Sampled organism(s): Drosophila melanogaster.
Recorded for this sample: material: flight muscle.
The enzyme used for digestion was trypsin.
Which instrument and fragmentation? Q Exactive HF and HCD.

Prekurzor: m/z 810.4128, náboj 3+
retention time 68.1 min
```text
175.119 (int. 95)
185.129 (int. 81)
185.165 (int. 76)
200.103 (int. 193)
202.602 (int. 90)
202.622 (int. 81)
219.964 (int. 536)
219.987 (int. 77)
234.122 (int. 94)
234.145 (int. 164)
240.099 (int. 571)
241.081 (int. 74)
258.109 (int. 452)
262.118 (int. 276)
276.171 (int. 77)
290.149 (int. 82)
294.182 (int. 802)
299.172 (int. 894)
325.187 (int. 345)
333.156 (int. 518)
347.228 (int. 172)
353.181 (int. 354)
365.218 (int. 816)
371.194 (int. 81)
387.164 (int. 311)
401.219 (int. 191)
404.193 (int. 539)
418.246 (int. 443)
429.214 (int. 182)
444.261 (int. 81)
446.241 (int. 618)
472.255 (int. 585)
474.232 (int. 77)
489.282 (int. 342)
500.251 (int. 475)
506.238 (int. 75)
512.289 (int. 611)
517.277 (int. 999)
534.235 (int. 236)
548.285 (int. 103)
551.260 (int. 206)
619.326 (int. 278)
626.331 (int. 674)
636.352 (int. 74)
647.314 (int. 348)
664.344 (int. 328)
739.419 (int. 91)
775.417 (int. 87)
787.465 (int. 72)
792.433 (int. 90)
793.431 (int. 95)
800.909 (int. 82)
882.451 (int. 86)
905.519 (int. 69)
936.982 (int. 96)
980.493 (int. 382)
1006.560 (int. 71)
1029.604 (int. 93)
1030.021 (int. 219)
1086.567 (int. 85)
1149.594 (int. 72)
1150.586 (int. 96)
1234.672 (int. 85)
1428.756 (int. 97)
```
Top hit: EQIVSTDEVGHDLTTVNLMLSK
Estimated probability: 99%
Other possibilities: none
Chemical formula: C103H173N27O38S | Calculated monoisotopic mass: 2428.2156 Da | Precursor mass error: +0.4 ppm | Explained intensity: 19% | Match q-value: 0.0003 | Taxon: Drosophila melanogaster
Identified fragments: 234.15 -> y2 | 347.23 -> y3 | 905.52 -> y8 | 1006.56 -> y9 | 1234.67 -> y11 | 1428.76 -> y13 | 936.98 -> y17^2 | 980.49 -> y18^2 | 1030.02 -> y19^2 | 1086.57 -> y20^2 | 1150.59 -> y21^2 | 258.11 -> b2 | 371.19 -> b3 | 444.26 -> y8-18^2 | 240.10 -> b2-18 | 241.08 -> b2-17 | 353.18 -> b3-18